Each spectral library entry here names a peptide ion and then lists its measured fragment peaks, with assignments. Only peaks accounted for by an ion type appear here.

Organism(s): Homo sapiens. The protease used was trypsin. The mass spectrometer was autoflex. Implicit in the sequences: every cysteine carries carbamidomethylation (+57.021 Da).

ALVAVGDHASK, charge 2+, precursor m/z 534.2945
284.196   17.86 b3,
305.181   5.08 y3,
381.150   5.85 int. GDHA,
424.225   3.43 y4-H2O,
614.289   56.30 y6,
713.356   44.51 y7,
784.391   100.00 y8,
883.460   44.24 y9
Match confidence: very high, 99%

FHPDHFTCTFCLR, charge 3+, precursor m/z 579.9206
257.137   4.68 a2,
285.132   23.38 b2,
298.150   3.90 y4(2+),
350.141   12.60 int. HPD,
448.231   4.57 y3,
497.216   4.85 b4,
530.898   11.93 y12(3+),
531.237   20.29 y12(3+) 13C,
574.240   6.30 p-NH3(3+),
595.293   14.32 y4,
606.276   8.64 a5,
612.275   3.76 y9-H2O(2+),
621.278   13.99 y9(2+),
634.266   20.29 b5,
670.286   6.91 y10-NH3(2+),
678.794   7.89 y10(2+),
696.344   23.55 y5,
718.312   20.03 y11-H2O(2+),
718.814   23.40 y11-NH3(2+),
727.317   100.00 y11(2+),
758.290   4.46 int. PDHFTC,
795.849   8.03 y12(2+),
856.376   30.44 y6,
957.425   38.33 y7,
1104.511   4.01 y8
Match confidence: very high, 99%

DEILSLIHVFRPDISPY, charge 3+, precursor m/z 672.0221
217.078   9.78 a2,
245.076   15.86 b2,
279.129   12.37 y2,
358.156   11.42 b3,
366.166   9.82 y3,
452.248   6.72 b8-H2O(2+),
615.814   38.43 y10(2+),
691.327   17.07 y6,
728.897   7.80 y12(2+),
772.416   75.39 y13(2+),
828.955   100.00 y14(2+),
859.460   13.01 b15-H2O(2+),
859.963   20.64 b15-NH3(2+),
868.469   74.90 b15(2+),
885.495   48.63 y15(2+),
941.006   5.51 y16-H2O(2+),
994.499   10.21 y8,
1093.564   10.38 y9,
1230.628   8.23 y10
Match confidence: very high, 99%